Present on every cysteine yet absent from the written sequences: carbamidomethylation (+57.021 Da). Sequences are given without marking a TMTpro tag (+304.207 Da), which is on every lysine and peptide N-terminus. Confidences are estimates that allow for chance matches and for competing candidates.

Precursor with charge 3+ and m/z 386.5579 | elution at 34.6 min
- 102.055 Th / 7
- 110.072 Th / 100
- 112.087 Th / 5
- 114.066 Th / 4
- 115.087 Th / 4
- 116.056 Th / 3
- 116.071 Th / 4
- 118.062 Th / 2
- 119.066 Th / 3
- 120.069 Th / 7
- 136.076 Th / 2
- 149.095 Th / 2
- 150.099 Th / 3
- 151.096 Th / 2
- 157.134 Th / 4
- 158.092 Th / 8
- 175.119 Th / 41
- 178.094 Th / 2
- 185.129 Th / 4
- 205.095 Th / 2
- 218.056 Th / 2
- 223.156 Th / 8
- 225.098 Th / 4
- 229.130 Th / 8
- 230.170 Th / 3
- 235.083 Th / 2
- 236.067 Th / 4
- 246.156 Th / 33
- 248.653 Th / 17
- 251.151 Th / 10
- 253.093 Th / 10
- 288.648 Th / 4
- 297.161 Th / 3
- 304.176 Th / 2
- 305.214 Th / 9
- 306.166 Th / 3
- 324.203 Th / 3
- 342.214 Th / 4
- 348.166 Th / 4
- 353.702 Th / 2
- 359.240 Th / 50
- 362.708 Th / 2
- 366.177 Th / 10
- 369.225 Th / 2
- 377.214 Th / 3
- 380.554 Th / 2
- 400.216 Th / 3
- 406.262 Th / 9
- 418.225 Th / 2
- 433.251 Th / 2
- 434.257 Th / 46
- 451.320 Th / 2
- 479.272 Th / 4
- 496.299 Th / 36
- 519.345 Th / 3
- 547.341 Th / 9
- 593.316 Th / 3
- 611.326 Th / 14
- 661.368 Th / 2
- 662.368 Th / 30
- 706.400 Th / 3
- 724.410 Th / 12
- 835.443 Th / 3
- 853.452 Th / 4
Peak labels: 175.119 (y1 +R); 246.156 (y2 +A); 359.240 (y3 +L); 496.299 (y4 +H); 248.653 (y4^2+); 611.326 (y5 +D); 306.166 (y5^2+); 724.410 (y6 +L); 362.708 (y6^2+); 434.257 (b1 +E); 547.341 (b2 +L); 662.368 (b3 +D); 400.216 (b4^2+ +H); 158.092 (y1-17); 229.130 (y2-17); 342.214 (y3-17); 479.272 (y4-17); 593.316 (y5-18); 297.161 (y5-18^2+); 706.400 (y6-18); 353.702 (y6-18^2+); 406.262 (a1); 519.345 (a2); 380.554 (parent-18^3+); 157.134 (internal LA-28); 185.129 (internal LA); 223.156 (internal HL-28); 225.098 (internal DH-28); 251.151 (internal HL); 253.093 (internal DH); 366.177 (internal LDH); 102.055 (imm(E)); 110.072 (imm(H)); 112.087 (imm(R-17)); 305.214 (tag ion)
Possible identities:
  ELDHLAR, 99%
Calculated monoisotopic mass: 1156.6525 Da | Precursor mass error: -0.6 ppm | Explained intensity: 86% | Bonds covered: 6 of 6 | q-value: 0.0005 | Observed mass: 1156.652 Da

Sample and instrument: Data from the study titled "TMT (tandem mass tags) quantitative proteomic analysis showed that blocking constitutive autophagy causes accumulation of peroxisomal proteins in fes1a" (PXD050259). The sample was sourced from Arabidopsis thaliana. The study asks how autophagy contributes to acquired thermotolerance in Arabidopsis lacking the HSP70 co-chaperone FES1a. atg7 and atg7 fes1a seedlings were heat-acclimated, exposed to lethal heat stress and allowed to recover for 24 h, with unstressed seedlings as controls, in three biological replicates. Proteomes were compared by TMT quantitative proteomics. The sample: material: seedlings; medium: MS solid medium. The digest was prepared with trypsin. The fragmentation method was HCD, and the measurements were made on Q Exactive HF.